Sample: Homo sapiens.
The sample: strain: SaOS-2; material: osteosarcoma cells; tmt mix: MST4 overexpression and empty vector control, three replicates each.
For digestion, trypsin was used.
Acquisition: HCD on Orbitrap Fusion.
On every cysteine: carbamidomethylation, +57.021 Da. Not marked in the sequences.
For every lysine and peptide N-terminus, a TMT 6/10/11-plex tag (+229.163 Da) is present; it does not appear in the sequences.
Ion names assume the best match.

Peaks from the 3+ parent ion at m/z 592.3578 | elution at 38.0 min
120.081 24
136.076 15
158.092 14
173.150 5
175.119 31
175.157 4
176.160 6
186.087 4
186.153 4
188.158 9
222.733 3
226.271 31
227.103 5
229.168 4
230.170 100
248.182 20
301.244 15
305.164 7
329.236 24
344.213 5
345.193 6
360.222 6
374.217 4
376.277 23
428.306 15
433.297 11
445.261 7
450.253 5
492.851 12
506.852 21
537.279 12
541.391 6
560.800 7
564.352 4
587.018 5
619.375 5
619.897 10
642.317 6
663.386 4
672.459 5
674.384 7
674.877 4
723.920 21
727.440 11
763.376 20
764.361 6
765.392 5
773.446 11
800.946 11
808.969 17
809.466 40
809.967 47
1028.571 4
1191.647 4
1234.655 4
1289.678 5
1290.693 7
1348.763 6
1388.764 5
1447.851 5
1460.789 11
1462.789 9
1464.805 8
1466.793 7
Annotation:
120.08,immonium F
158.09,y1-NH3+
175.12,y1+
230.17,cleaved tag
301.24,a1+
305.16,y2-NH3+
329.24,b1+
428.31,b2+
450.25,y4+
506.85,b5++
537.28,y5+
541.39,b3+
619.90,b7++
674.38,y10++
723.92,y11++
727.44,b10++
763.38,y7+
1234.66,y9+
Proposed sequence: VVINKPESAGFR [99%]
PTMs: only the fixed ones
Molecular formula: C75[13C]8H137N19[15N]2O21
Explained intensity: 44%
Organism: Homo sapiens
Stretches of unproven order: N4-K5, P6-E7, A9-G10